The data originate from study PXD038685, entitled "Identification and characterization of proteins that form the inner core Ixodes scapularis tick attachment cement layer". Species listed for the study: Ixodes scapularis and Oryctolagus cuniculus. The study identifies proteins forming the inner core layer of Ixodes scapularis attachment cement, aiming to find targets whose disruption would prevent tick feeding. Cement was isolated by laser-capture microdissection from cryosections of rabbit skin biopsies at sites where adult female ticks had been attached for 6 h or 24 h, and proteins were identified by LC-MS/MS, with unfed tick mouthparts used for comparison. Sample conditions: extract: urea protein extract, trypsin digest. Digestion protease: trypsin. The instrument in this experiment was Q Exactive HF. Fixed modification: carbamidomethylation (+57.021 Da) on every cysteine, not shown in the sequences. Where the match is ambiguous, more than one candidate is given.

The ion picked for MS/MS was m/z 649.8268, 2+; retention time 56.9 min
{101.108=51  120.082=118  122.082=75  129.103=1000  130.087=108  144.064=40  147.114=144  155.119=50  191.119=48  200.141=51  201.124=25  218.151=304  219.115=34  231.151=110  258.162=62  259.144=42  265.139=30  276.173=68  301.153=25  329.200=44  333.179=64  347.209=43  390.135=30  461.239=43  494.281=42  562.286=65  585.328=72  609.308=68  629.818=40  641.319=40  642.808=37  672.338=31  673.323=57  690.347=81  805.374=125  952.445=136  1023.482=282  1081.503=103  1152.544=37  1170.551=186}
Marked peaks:
  147.114 y1 +K
  218.151 y2 +A
  333.179 y3 +D
  461.239 y4 +Q
  562.286 y5 +T
  690.347 y6 +Q
  805.374 y7 +D
  952.445 y8 +F
  1023.482 y9 +A
  1170.551 y10 +F
  276.173 b2 +KF
  347.209 b3 +A
  494.281 b4 +F
  609.308 b5 +D
  1081.503 b9
  1152.544 b10 +A
  129.103 y1-H2O
  130.087 y1-NH3
  200.141 y2-H2O
  201.124 y2-NH3
  672.338 y6-H2O
  673.323 y6-NH3
  258.162 b2-H2O
  259.144 b2-NH3
  329.200 b3-H2O
  101.108 a1
  641.319 prec-NH3 2+
  191.119 internal-FA-CO
  219.115 internal-FA
  120.082 imm(F)
Call: KFAFDQTQDAK 99%
Modified residues: none | Monoisotopic mass: 1297.6303 Da | Share of listed intensity explained: 87% | Cleavages seen: 10 of 10 | Measured neutral mass: 1297.639 Da | Order not fixed by the main ion series: none